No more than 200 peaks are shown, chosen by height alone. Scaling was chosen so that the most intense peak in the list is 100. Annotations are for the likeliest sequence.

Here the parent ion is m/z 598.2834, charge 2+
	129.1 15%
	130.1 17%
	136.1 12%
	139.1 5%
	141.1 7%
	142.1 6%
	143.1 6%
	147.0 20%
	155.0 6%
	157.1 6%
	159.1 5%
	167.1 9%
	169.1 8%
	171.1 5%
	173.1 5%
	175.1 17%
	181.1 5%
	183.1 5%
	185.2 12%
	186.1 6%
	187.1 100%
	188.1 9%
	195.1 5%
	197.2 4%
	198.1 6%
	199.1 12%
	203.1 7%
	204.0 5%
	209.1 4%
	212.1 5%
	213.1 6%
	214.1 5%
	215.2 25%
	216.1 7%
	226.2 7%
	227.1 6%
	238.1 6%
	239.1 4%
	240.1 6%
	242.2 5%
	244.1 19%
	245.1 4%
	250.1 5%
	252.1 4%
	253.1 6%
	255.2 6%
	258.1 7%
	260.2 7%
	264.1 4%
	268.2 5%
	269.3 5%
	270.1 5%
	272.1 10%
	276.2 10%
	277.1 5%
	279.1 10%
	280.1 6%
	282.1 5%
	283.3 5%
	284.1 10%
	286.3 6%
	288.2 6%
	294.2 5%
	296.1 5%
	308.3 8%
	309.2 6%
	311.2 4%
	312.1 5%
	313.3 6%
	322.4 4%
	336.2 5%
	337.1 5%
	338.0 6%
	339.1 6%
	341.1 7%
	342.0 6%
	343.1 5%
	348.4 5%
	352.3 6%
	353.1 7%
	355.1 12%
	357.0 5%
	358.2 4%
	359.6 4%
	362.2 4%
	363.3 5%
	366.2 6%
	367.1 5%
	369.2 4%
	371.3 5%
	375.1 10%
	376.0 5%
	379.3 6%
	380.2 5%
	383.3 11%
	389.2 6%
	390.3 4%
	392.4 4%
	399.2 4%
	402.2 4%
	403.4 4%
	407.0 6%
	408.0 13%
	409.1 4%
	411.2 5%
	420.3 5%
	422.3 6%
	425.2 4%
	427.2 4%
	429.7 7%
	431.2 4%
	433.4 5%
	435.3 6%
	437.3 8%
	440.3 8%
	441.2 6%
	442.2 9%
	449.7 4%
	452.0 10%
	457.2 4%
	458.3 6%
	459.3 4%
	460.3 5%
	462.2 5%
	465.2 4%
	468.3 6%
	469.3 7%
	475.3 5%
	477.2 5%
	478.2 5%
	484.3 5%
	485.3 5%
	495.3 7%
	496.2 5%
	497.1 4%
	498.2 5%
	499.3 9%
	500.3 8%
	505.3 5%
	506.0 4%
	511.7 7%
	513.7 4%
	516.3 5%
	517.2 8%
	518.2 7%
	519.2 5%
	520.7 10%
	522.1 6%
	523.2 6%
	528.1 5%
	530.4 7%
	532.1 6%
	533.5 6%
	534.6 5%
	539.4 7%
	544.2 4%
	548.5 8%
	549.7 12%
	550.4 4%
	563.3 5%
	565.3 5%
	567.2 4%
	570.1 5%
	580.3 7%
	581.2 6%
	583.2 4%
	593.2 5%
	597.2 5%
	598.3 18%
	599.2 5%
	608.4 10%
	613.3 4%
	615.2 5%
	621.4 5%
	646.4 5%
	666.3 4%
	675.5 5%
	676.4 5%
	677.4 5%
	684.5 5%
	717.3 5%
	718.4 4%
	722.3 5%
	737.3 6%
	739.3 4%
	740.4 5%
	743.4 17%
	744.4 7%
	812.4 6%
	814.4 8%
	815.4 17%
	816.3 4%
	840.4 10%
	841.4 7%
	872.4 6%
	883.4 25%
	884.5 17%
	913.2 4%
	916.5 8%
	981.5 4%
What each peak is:
147.0	y1 +K
276.2	y2 +E
389.2	y3 +L
743.4	y6 +PEQ
215.2	b2 +TL
129.1	y1-H2O
130.1	y1-NH3
812.4	y7-H3PO4
883.4	y8-H3PO4
355.1	b4-H3PO4
187.1	a2
499.3	y4-H2O or y9-H3PO4++
744.4	y6 isotope
884.5	y8-H3PO4 isotope
Proposed sequence: TLAS[Phospho]PEQLEK
Conf.: 99%
PTMs: phosphorylation on S4; Calculated mass: 1194.5533 Da; Error: -0.9 ppm; Explained intensity: 20%; Bond coverage: 5 of 9; Source protein: TSC22 domain family protein 3 (Tsc22d3, Q9Z2S7); Taxon: Mus musculus; Precursor neutral mass: 1194.552 Da

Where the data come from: Species: Mus musculus. The peptides were measured on Orbitrap Fusion Lumos. MS2 resolution: low (0.5 m/z tolerance).